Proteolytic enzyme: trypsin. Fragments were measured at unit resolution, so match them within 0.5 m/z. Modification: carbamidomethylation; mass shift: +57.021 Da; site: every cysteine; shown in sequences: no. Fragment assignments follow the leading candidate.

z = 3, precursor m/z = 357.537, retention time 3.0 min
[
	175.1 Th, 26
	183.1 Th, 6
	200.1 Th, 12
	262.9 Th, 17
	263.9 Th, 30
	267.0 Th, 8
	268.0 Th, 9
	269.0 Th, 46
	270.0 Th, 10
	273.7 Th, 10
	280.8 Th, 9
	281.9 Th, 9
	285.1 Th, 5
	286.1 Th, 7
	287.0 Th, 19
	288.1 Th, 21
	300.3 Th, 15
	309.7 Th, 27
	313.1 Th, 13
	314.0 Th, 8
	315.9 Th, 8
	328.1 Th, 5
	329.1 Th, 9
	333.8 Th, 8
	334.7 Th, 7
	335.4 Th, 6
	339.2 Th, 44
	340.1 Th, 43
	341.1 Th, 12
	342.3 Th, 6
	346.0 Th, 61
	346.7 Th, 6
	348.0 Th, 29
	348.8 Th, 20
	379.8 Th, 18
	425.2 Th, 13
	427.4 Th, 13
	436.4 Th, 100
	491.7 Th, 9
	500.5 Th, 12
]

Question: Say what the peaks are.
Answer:
273.7: y4++
379.8: y6++ +PD
436.4: y7++ +L
500.5: y8++ +Q
200.1: b2 +AQ
313.1: b3 +L
286.1: y2-NH3

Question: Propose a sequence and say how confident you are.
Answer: {"AQLPDKDRK": 0.95}

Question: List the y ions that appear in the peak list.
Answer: y4, y6, y7 and y8.

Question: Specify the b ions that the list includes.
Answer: b2 and b3.

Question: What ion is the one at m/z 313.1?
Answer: It is b3 at m/z 313.1: the first 3 residues (AQL), charge 1+.

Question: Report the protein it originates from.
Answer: Acetyl-CoA carboxylase 2 (Acacb, E9Q4Z2), residues 2255 to 2263.